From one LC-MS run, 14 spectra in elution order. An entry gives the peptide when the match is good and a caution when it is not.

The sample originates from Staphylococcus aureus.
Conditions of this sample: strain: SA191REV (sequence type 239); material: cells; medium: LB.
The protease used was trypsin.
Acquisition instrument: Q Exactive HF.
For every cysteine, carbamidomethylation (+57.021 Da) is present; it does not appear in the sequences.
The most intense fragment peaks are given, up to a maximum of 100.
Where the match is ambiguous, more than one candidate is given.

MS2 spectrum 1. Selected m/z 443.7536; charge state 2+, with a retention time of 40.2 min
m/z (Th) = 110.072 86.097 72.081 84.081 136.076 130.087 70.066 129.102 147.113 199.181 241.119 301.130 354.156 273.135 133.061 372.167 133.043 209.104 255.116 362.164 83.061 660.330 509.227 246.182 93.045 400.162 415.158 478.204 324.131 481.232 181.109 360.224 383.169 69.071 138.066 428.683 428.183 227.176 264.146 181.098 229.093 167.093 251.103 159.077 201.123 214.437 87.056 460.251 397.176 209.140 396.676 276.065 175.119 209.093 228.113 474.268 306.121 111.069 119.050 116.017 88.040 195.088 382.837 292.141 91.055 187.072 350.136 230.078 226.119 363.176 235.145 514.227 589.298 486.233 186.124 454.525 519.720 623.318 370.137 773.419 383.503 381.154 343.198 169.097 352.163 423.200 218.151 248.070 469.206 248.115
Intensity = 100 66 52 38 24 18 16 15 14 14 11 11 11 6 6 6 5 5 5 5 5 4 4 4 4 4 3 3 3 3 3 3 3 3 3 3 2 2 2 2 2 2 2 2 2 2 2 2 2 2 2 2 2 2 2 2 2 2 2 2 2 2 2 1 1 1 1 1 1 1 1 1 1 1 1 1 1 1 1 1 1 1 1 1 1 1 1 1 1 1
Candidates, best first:
1. ILADNNVK (95%)
Modified residues: none
Monoisotopic mass: 885.4920 Da
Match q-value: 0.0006
Cleavage: one end was not made by the enzyme
Fragment assignments:
- y1, 147.113
- y2, 246.182
- y3, 360.224
- y4, 474.268
- y5, 589.298
- y6, 660.330
- y7, 773.419
- b2, 227.176
- y1-H2O, 129.102
- y1-NH3, 130.087
- y3-NH3, 343.198
- b6-H2O, 623.318
- a2, 199.181
- int. ADNN, 415.158
- immonium V, 72.081
- immonium K-NH3, 84.081
- immonium L/I, 86.097
- immonium N, 87.056
- immonium D, 88.040

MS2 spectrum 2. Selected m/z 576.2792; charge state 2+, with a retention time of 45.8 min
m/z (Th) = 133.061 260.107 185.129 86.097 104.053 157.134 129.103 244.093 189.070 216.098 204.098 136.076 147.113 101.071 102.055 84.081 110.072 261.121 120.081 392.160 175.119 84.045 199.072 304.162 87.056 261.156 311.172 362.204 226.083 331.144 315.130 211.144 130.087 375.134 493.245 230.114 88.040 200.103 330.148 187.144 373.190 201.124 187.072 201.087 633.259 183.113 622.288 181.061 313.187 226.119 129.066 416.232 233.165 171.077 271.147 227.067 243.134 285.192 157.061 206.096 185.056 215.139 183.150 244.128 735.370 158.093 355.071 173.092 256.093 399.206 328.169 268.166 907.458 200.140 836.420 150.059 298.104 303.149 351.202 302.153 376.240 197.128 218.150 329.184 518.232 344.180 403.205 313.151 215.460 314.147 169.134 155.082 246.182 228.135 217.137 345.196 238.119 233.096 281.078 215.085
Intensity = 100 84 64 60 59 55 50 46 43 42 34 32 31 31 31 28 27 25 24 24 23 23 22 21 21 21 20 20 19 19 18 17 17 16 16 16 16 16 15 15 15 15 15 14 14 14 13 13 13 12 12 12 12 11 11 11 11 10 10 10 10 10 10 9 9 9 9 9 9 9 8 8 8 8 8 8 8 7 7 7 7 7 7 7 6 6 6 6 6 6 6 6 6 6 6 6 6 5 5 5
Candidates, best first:
1. NEATLEMTNK selected as M+1 (90%)
Modified residues: none
Monoisotopic mass: 1149.5336 Da
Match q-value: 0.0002
Fragment assignments:
- y1, 147.113
- y2, 261.156
- y3, 362.204
- y4, 493.245
- y5, 622.288
- y6, 735.370
- y7, 836.420
- y8, 907.458
- b2, 244.093
- b3, 315.130
- y1-H2O, 129.103
- y1-NH3, 130.087
- y2-NH3, 244.128
- b2-H2O, 226.083
- b2-NH3, 227.067
- b3-NH3, 298.104
- a1, 87.056
- a2, 216.098
- int. TLE, 344.180
- immonium E-H2O, 84.045
- immonium K-NH3, 84.081
- immonium L/I, 86.097
- immonium E, 102.055
- immonium M, 104.053

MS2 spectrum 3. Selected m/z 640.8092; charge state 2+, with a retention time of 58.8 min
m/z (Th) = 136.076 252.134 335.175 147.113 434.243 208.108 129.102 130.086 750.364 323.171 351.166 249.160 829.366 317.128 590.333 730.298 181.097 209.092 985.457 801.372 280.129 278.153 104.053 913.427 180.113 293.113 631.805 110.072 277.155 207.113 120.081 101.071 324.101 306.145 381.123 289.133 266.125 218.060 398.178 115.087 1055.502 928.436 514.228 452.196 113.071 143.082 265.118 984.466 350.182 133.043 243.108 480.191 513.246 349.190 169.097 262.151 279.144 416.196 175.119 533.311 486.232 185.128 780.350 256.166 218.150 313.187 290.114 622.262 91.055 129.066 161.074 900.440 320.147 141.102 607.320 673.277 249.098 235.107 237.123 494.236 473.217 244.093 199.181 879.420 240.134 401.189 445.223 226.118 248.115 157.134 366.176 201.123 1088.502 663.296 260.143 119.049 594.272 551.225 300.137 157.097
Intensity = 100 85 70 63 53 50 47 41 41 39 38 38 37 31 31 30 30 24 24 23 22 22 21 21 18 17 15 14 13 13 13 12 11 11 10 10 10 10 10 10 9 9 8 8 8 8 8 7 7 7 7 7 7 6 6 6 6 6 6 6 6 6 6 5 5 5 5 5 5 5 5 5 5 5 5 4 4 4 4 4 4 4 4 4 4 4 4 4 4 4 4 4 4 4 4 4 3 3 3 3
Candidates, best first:
1. QPAAYCGVVGMK (99%)
Modified residues: only the fixed ones
Monoisotopic mass: 1279.6053 Da
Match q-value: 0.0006
Fragment assignments:
- y1, 147.113
- y2, 278.153
- y3, 335.175
- y4, 434.243
- y5, 533.311
- y6, 590.333
- y7, 750.364
- y8, 913.427
- y9, 984.466
- y10, 1055.502
- b2, 226.118
- y1-H2O, 129.102
- y1-NH3, 130.086
- y2-H2O, 260.143
- b2-H2O, 208.108
- b2-NH3, 209.092
- b3-H2O, 279.144
- b3-NH3, 280.129
- b4-H2O, 350.182
- b4-NH3, 351.166
- b5-H2O, 513.246
- b5-NH3, 514.228
- b6-H2O, 673.277
- b7-H2O, 730.298
- b8-H2O, 829.366
- b9-H2O, 928.436
- b10-H2O, 985.457
- a1, 101.071
- precursor-H2O++, 631.805
- int. AA-CO, 115.087
- int. PA-CO, 141.102
- int. AA, 143.082
- int. GV, 157.097
- int. PA, 169.097
- int. AY-CO, 207.113
- int. CG, 218.060
- int. AY, 235.107
- int. PAA, 240.134
- int. GVV, 256.166
- int. AAY, 306.145
- int. GVVG, 313.187
- int. CGV, 317.128
- int. YC, 324.101
- int. YCG, 381.123
- int. CGVV, 416.196
- int. YCGV, 480.191
- immonium M, 104.053
- immonium C(cam), 133.043
- immonium Y, 136.076

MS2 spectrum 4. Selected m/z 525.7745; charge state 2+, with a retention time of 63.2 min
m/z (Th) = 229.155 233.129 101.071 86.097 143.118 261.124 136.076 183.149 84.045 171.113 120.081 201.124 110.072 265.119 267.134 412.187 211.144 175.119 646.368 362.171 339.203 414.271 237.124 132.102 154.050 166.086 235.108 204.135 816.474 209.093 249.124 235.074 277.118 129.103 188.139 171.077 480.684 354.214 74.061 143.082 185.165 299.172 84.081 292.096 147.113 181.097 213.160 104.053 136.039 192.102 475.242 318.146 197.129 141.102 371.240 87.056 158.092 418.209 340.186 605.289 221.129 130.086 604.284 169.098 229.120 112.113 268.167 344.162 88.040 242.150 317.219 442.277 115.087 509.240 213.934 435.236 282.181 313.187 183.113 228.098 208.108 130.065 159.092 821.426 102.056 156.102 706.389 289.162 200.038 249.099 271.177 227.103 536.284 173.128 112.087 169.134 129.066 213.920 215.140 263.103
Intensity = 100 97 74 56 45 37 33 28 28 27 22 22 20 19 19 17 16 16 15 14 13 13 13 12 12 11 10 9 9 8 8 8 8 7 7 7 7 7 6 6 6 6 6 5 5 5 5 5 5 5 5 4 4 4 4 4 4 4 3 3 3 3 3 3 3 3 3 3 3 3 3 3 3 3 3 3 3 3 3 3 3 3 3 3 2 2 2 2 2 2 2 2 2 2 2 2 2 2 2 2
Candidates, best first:
1. SM(ox)GIGFAPVR (65%)
Fragment assignments:
- y1, 175.119
- y3, 371.240
- y4, 442.277
- y6, 646.368
- y8, 816.474
- b2, 235.074
- b3, 292.096
- y1-NH3, 158.092
- y3-NH3, 354.214
- b2-CH4SO, 171.077
- b3-CH4SO, 228.098
- immonium L/I, 86.097
- immonium M, 104.053
- immonium R-NH3, 112.087
- immonium F, 120.081

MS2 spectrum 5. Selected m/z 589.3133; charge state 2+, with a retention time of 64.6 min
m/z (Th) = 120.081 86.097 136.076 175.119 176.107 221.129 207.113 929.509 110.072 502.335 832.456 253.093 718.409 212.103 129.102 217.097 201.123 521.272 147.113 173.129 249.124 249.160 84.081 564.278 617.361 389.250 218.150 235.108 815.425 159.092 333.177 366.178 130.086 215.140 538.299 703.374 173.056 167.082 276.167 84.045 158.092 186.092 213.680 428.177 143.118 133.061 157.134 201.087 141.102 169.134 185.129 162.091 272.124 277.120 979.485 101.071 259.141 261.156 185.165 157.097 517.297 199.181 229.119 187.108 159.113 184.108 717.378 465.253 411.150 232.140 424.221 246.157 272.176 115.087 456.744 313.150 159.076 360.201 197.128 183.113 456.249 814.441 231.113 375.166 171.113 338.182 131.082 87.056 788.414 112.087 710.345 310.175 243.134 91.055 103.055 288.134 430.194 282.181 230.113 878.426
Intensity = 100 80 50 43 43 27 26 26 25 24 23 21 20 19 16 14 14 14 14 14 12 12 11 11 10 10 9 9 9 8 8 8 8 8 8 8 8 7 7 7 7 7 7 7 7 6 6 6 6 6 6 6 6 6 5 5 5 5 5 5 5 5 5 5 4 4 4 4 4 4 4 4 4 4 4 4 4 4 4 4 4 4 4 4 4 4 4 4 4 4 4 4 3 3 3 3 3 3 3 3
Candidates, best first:
1. VSILDEPYNK (70%)
Fragment assignments:
- y1, 147.113
- y2, 261.156
- y3, 424.221
- y4, 521.272
- y7, 878.426
- b2, 187.108
- y1-H2O, 129.102
- y1-NH3, 130.086
- b3-H2O, 282.181
- a2, 159.113
- immonium E-H2O, 84.045
- immonium K-NH3, 84.081
- immonium L/I, 86.097
- immonium N, 87.056
- immonium Y, 136.076

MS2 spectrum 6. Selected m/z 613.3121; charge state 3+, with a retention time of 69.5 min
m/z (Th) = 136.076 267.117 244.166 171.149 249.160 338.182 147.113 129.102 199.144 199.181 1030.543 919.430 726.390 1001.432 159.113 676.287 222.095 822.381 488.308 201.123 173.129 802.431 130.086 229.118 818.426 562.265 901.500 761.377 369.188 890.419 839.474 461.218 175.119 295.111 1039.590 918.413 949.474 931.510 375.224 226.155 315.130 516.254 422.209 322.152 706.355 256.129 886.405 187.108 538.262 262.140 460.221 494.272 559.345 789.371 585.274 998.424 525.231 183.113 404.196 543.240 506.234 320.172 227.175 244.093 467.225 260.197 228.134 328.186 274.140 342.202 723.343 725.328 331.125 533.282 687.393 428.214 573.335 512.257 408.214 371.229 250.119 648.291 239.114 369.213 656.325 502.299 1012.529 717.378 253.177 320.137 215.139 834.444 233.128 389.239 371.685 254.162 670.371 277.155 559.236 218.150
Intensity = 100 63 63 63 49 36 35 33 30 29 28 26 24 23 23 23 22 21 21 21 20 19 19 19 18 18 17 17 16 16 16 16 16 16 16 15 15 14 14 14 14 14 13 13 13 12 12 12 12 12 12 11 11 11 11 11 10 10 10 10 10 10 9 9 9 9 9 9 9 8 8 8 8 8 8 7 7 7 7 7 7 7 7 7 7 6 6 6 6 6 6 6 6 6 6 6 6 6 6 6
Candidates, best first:
1. SLHEAPAHVLNYFDPK (99%)
Modified residues: none
Monoisotopic mass: 1836.9159 Da
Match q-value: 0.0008
Cleavage: one end was not made by the enzyme
Fragment assignments:
- y1, 147.113
- y2, 244.166
- b2, 201.123
- b3, 338.182
- b4, 467.225
- b5, 538.262
- b7, 706.355
- b8++, 422.209
- y1-H2O, 129.102
- y1-NH3, 130.086
- y2-H2O, 226.155
- b2-H2O, 183.113
- b3-H2O, 320.172
- b14-NH3++, 789.371
- a2, 173.129
- immonium Y, 136.076

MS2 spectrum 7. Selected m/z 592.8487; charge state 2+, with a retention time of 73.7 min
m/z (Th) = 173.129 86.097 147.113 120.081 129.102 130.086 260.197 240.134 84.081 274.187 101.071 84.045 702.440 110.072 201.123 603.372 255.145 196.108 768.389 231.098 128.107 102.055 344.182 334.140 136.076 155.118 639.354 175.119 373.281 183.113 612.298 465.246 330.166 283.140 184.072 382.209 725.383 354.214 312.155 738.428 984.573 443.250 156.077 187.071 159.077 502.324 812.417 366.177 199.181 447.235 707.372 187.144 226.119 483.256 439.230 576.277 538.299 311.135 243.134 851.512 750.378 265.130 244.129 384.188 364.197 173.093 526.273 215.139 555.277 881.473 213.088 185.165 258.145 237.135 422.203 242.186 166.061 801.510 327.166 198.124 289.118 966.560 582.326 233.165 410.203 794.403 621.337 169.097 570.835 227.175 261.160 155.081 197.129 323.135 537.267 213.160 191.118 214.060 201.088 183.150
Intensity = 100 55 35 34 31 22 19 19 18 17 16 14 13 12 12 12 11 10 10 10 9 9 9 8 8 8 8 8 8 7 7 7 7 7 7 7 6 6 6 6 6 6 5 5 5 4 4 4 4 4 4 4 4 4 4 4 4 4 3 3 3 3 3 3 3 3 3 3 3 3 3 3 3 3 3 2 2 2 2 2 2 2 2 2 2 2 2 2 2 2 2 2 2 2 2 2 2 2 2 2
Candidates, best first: no reliable match

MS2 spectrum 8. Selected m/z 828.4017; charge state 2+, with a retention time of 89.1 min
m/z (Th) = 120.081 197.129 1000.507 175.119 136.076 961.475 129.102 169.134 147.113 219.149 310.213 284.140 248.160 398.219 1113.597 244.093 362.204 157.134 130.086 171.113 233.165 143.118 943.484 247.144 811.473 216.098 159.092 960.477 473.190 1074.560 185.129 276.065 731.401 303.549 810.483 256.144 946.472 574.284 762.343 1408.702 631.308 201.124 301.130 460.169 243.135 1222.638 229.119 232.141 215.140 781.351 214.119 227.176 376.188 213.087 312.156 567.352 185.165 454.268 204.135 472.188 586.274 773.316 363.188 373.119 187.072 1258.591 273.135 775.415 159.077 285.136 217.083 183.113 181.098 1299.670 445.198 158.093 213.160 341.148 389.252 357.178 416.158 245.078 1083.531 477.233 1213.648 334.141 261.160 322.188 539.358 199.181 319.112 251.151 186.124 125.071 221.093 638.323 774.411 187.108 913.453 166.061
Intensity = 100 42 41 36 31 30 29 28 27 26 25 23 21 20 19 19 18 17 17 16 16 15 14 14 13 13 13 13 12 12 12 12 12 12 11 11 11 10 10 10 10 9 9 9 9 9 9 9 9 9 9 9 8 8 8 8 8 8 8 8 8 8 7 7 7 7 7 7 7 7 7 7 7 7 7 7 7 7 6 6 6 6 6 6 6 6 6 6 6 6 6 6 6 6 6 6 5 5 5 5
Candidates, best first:
1. IFHYDVEEFLDTK (55%)
Fragment assignments:
- y1, 147.113
- y2, 248.160
- y3, 363.188
- y10, 1258.591
- b2, 261.160
- b3, 398.219
- y1-H2O, 129.102
- y1-NH3, 130.086
- a2, 233.165
- int. FLD, 376.188
- int. HYD, 416.158
- int. DVEE, 473.190
- int. FLDT, 477.233
- immonium F, 120.081
- immonium Y, 136.076

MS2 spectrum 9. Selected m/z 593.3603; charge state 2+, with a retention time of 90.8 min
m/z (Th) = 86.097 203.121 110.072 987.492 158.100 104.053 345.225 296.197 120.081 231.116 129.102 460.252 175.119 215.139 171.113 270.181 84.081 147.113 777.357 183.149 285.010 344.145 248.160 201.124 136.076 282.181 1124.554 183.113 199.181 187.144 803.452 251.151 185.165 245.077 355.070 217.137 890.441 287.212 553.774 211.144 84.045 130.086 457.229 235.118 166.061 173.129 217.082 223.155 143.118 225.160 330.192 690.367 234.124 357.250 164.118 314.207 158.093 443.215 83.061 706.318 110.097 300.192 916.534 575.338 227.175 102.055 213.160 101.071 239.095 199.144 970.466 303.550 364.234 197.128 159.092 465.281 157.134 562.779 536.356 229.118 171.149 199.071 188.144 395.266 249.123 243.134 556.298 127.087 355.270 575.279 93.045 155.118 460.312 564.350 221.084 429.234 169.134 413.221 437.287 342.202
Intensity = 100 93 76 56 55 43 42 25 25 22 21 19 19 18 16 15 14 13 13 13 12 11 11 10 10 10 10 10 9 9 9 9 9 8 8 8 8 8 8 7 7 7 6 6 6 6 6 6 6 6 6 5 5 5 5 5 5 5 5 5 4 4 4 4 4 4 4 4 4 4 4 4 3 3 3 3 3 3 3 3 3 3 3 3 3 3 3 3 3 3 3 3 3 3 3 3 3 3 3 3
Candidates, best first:
1. IGVLIDDLVTK (95%)
Modified residues: none
Monoisotopic mass: 1184.7016 Da
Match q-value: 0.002
Cleavage: one end was not made by the enzyme
Fragment assignments:
- y1, 147.113
- y2, 248.160
- y4, 460.312
- y5, 575.338
- y6, 690.367
- y7, 803.452
- y8, 916.534
- b2, 171.113
- b3, 270.181
- y1-H2O, 129.102
- y1-NH3, 130.086
- a2, 143.118
- immonium K-NH3, 84.081
- immonium L/I, 86.097

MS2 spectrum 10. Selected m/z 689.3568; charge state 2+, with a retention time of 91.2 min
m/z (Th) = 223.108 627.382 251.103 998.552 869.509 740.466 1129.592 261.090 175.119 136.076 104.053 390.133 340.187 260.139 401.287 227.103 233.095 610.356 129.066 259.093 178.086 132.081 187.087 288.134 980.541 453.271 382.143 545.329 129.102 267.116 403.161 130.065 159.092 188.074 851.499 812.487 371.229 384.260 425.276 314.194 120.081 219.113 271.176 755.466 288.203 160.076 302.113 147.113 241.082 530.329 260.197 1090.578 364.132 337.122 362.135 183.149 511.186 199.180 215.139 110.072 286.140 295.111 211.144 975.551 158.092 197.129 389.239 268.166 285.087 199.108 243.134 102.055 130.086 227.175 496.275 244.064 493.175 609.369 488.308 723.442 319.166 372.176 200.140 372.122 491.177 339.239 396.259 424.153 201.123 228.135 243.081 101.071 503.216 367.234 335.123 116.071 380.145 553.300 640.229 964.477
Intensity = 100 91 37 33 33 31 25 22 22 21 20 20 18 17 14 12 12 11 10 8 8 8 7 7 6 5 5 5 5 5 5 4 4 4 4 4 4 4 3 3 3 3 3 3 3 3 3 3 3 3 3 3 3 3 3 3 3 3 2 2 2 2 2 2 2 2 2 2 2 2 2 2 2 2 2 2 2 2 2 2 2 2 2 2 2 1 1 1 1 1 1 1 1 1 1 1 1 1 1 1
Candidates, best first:
1. TWDYGPLGVELK (90%)
Modified residues: none
Monoisotopic mass: 1376.6976 Da
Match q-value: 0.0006
Cleavage: one end was not made by the enzyme
Fragment assignments:
- y1, 147.113
- y2, 260.197
- y3, 389.239
- y4, 488.308
- y5, 545.329
- y7, 755.466
- y8, 812.487
- y9, 975.551
- y10, 1090.578
- b2, 288.134
- b3, 403.161
- y1-H2O, 129.102
- y1-NH3, 130.086
- y3-H2O, 371.229
- a2, 260.139
- immonium E, 102.055
- immonium Y, 136.076
- immonium W, 159.092

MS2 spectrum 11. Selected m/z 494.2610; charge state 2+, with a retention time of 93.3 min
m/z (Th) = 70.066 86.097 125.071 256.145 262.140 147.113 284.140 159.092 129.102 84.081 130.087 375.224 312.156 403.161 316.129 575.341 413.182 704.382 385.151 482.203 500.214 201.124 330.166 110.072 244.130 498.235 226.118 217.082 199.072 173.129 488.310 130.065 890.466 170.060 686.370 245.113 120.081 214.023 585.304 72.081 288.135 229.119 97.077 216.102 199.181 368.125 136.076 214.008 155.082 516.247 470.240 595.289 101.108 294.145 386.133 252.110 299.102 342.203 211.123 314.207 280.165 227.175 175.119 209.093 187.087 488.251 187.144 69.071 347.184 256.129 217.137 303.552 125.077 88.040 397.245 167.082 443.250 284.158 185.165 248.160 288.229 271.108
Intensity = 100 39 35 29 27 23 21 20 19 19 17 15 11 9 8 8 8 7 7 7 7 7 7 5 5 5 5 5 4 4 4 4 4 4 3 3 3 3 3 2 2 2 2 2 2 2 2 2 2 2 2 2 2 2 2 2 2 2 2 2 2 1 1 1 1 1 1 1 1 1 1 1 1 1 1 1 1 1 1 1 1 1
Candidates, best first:
1. PWESIIDK (99%)
Modified residues: none
Monoisotopic mass: 986.5073 Da
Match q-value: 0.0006
Cleavage: one end was not made by the enzyme
Fragment assignments:
- y1, 147.113
- y2, 262.140
- y3, 375.224
- y4, 488.310
- y5, 575.341
- y6, 704.382
- y7, 890.466
- b2, 284.140
- b3, 413.182
- b4, 500.214
- y1-H2O, 129.102
- y1-NH3, 130.087
- y2-H2O, 244.130
- y2-NH3, 245.113
- y6-H2O, 686.370
- b4-H2O, 482.203
- b5-H2O, 595.289
- a2, 256.145
- int. SI-CO, 173.129
- int. ES-H2O, 199.072
- int. II-CO, 199.181
- int. SI, 201.124
- int. ES, 217.082
- int. II, 227.175
- int. ID, 229.119
- int. WE-CO, 288.135
- int. ESI-H2O, 312.156
- int. SII, 314.207
- int. WE, 316.129
- int. ESI, 330.166
- int. IID, 342.203
- int. WES-H2O, 385.151
- int. WES, 403.161
- int. ESII, 443.250
- int. WESI, 516.247
- immonium P, 70.066
- immonium K-NH3, 84.081
- immonium L/I, 86.097
- immonium D, 88.040
- immonium K, 101.108
- immonium W, 159.092

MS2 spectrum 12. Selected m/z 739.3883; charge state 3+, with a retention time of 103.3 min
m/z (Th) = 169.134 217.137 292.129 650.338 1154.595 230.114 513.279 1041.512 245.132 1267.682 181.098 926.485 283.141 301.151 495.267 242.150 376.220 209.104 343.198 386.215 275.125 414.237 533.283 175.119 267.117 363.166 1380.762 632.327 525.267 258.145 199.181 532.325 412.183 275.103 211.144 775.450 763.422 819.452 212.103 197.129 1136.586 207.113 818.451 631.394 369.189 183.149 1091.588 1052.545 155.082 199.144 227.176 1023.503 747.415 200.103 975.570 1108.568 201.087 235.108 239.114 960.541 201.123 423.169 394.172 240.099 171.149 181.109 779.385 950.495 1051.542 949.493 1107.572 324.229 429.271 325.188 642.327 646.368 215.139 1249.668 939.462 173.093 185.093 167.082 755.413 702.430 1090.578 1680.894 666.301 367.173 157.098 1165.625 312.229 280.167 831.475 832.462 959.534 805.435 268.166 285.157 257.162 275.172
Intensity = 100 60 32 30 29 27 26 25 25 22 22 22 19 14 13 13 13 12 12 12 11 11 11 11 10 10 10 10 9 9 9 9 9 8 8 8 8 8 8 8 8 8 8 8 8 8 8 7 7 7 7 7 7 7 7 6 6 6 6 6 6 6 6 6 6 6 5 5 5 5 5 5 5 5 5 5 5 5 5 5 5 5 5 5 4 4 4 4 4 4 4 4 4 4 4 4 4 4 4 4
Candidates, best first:
1. LMYQATQLLLDYIHHTQK (90%)
2. LM(ox)FQATQLLLDYIHHTQK (10%)
Different peptides fit this precursor.
Modified residues: none
Monoisotopic mass: 2215.1460 Da
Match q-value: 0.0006
Fragment assignments for the first candidate:
- y2, 275.172
- y3, 376.220
- y4, 513.279
- y5, 650.338
- y6, 763.422
- y7, 926.485
- y8, 1041.512
- y9, 1154.595
- y10, 1267.682
- y11, 1380.762
- y13++, 805.435
- y14, 1680.894
- b2, 245.132
- y2-H2O, 257.162
- y2-NH3, 258.145
- y4-H2O, 495.267
- y5-H2O, 632.327
- y8-H2O, 1023.503
- y9-H2O, 1136.586
- y10-H2O, 1249.668
- a2, 217.137
- int. QAT-H2O, 283.141
- int. QAT, 301.151
- int. TQL-H2O, 325.188
- int. TQL, 343.198
- int. YQA, 363.166
- int. HTQ, 367.173
- int. ATQL, 414.237
- int. MYQ, 423.169

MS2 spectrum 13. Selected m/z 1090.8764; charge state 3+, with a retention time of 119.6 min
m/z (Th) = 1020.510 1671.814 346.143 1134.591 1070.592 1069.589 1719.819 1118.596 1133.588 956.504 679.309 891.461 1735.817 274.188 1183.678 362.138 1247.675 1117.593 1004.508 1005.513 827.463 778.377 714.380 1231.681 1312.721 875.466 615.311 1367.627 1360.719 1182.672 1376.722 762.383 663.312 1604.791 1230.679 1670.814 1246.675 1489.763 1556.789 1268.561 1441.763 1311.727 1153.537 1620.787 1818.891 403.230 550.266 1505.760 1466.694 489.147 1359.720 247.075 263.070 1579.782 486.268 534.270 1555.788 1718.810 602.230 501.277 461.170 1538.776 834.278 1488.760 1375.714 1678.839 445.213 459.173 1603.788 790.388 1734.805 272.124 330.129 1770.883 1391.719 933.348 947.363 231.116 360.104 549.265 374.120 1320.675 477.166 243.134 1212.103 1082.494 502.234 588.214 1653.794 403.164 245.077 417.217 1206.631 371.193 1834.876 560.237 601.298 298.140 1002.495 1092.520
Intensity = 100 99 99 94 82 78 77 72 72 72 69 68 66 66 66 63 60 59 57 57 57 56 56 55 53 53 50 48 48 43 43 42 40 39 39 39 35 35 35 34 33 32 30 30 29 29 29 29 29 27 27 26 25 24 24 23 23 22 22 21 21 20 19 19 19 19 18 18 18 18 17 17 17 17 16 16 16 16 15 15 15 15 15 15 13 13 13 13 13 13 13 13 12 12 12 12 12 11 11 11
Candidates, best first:
1. VQTGDSVFAM(ox)GNPLGLQFANSVTSGIISASER selected as M+1 (60%)
Fragment assignments:
- y5, 549.265
- y12, 1206.631
- y13, 1320.675
- y14, 1391.719
- y15, 1538.776
- b16, 1603.788
- y4-NH3, 445.213
- y5 iso1, 550.266
- b16 iso1, 1604.791

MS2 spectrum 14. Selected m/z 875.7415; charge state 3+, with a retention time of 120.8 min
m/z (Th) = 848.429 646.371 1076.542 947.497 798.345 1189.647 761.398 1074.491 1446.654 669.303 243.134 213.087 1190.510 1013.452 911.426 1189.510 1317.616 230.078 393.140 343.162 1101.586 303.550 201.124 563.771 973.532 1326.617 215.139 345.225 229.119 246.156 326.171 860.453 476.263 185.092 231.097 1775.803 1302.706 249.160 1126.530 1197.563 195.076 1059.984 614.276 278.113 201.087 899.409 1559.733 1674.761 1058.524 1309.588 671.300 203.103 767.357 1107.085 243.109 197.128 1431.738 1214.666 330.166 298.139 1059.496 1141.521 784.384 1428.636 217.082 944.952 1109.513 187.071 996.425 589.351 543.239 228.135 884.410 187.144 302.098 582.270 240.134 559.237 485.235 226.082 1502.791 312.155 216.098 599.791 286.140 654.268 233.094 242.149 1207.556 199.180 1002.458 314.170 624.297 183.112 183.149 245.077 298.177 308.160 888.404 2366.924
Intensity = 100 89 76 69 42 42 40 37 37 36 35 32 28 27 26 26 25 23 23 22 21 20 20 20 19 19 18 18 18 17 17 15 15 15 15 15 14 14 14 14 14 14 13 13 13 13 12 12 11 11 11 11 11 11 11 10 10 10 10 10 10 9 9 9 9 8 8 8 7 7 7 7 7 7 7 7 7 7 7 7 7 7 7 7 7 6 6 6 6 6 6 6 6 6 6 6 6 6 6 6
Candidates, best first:
1. ETIYNDLTDIEKDYIESFMER selected as M+1 (95%)
Modified residues: none
Monoisotopic mass: 2623.2000 Da
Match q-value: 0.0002
Fragment assignments:
- y4, 582.270
- y5, 669.303
- y6, 798.345
- y7, 911.426
- y8, 1074.491
- y9, 1189.510
- y10, 1317.616
- y11, 1446.654
- y12, 1559.733
- y13, 1674.761
- y14, 1775.803
- y14++, 888.404
- y15++, 944.952
- y16++, 1002.458
- y17++, 1059.496
- y19++, 1197.563
- b2, 231.097
- y11-H2O, 1428.636
- b2-H2O, 213.087
- b3-H2O, 326.171
- b13-NH3++, 767.357
- b17-NH3++, 1013.452
- a2, 203.103
- int. DLT-H2O, 312.155
- int. DLT, 330.166
- int. NDL, 343.162
- int. YND, 393.140
- y9 iso1, 1190.510